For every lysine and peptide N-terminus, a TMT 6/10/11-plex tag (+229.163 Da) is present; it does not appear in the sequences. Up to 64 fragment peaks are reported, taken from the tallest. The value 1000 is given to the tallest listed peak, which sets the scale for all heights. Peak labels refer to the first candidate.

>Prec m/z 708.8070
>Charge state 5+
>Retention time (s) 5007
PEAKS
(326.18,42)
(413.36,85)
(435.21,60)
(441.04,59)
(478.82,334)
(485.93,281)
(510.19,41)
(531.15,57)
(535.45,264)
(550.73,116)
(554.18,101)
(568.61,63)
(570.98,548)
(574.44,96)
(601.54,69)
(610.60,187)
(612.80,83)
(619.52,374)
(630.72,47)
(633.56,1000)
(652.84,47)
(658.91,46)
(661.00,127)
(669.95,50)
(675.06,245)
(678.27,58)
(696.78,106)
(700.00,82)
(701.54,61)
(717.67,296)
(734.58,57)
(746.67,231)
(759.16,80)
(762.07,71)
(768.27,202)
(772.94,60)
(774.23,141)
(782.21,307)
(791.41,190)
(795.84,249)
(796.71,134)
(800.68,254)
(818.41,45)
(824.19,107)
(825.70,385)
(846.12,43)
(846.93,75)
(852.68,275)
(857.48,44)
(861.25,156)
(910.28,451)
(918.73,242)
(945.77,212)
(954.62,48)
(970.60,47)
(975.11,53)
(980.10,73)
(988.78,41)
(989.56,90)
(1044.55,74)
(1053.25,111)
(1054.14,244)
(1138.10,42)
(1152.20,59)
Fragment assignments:
ion	m/z
b7++	633.56
b12++	910.28
y13++	825.70
y5 or b11++	852.68
b10++	795.84
b9++	746.67
b13++	945.77
b4	678.27
y19++	1138.10
Match: TFTVTEKPEVIDASELTPAVTTYKLV
How sure: very likely, 90%
PTMs: only the fixed ones
Calculated mass: 3538.9995 Da
Intensity explained: 29%
Bond coverage: 6 of 25
Source protein: Immunoglobulin G-binding protein G (spg, P06654)
Position in protein: 277-302
Neutral mass: 3538.999 Da
Residues whose order the peaks leave open: T1-V4, T5-K7, P8-E9, I11-D12, S14-V26

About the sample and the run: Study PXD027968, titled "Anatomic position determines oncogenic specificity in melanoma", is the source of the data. Organism: Homo sapiens. The study asks why CRKL amplification drives acral melanoma and identifies CRKL interaction partners by immunoprecipitation mass spectrometry. A melanoma cell line overexpressing V5-tagged CRKL was compared with one overexpressing untagged CRKL, with anti-V5 pull-downs in replicates combined into one TMT11-plex set. Cell lysis, anti-V5 immunoprecipitation on Protein G beads, on-bead trypsin/LysC digestion, TMT11-plex labelling, high-pH reversed-phase fractionation into 4 fractions; EASY-nLC 1200 with Orbitrap Fusion Lumos, MS3 SPS. Experimental condition: strain: WM3918; material: melanoma cells; genotype: CRKL overexpression; extract: anti-V5 immunoprecipitation; multiplexed groups: V5-tagged CRKL bait (6 replicates) and untagged CRKL control (5 replicates). The protease used was trypsin. For these measurements the instrument was Orbitrap Fusion Lumos and fragmentation was done by CID. Low-resolution MS/MS; allow 0.5 m/z on fragment masses.